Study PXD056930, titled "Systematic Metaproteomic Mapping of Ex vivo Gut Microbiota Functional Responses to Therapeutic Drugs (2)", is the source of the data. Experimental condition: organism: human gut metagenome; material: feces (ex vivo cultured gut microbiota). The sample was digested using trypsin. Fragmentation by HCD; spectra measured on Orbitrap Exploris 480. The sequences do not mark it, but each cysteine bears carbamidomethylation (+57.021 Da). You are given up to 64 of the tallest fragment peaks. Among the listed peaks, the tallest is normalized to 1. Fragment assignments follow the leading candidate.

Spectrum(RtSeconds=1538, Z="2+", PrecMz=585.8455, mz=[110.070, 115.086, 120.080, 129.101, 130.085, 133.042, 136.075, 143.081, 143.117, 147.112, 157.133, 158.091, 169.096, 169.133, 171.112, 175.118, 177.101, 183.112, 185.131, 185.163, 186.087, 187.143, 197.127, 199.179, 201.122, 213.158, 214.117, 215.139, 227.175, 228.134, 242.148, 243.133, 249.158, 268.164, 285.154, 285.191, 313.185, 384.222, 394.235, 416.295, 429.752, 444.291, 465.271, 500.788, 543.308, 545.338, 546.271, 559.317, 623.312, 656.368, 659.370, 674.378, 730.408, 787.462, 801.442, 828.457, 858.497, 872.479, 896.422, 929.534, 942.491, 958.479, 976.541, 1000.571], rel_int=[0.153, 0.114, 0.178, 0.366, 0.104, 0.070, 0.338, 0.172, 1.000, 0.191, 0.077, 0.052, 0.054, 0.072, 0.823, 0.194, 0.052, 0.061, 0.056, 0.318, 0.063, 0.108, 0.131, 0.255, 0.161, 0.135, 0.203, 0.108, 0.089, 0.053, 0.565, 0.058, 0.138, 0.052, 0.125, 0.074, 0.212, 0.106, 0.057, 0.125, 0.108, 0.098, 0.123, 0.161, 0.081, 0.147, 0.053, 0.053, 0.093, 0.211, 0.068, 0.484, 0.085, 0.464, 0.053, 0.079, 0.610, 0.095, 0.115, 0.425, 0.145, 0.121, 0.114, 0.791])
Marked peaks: 115.09 (internal-AA-CO); 129.10 (y1-H2O); 130.09 (y1-NH3); 143.08 (internal-AA); 143.12 (a2); 147.11 (y1); 171.11 (b2); 214.12 (internal-AAA); 215.14 (internal-IE-CO); 242.15 (b3); 243.13 (internal-IE); 285.19 (a4); 313.19 (b4); 384.22 (b5); 394.24 (y6 2+); 416.30 (y3); 429.75 (y7 2+); 465.27 (y8 2+); 500.79 (y9 2+); 545.34 (y4); 656.37 (y5-H2O); 674.38 (y5); 787.46 (y6); 858.50 (y7); 929.53 (y8); 1000.57 (y9)
Rank 1: AVAAAIEELRK
Probability correct: 0.99
PTMs: none; Calculated mass: 1169.6768 Da; Precursor mass error: -0.3 ppm; Intensity explained: 65%; Bonds covered: 8 of 10